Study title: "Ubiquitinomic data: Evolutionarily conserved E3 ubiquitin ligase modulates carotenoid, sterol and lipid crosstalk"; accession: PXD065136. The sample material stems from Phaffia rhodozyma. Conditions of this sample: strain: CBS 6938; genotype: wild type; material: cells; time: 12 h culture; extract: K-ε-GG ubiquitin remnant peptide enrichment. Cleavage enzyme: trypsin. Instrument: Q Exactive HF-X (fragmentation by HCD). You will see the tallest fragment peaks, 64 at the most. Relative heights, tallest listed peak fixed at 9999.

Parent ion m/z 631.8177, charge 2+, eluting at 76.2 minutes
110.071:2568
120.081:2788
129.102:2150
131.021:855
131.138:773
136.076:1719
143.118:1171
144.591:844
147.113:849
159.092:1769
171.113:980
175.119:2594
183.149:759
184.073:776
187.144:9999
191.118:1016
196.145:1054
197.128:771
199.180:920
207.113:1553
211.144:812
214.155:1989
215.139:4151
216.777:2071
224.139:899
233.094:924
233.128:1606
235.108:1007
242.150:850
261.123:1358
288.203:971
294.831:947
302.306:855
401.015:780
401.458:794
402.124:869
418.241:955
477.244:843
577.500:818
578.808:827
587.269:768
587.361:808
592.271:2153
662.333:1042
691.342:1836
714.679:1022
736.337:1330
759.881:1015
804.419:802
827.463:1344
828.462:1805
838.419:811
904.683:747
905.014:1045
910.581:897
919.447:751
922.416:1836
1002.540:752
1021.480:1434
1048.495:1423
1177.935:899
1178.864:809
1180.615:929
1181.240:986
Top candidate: TLEDIVN(deam)GWSK (99%)
Modified residues: deamidation on N7
Elemental formula: C56H87N13O20
Mass error: +1.4 ppm
Matched intensity: 31%
Bond coverage: 7 of 10
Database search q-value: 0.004
From protein: Nucleoporin NSP1 (A0A0F7SJM3)
Protein positions: 428-438
Species: Phaffia rhodozyma
Peak annotations: [(147.113, "y1"), (477.244, "y4"), (592.271, "y5"), (691.342, "y6"), (804.419, "y7"), (919.447, "y8"), (1048.495, "y9"), (215.139, "b2"), (129.102, "y1-H2O"), (197.128, "b2-H2O"), (187.144, "a2"), (159.092, "imm. W")]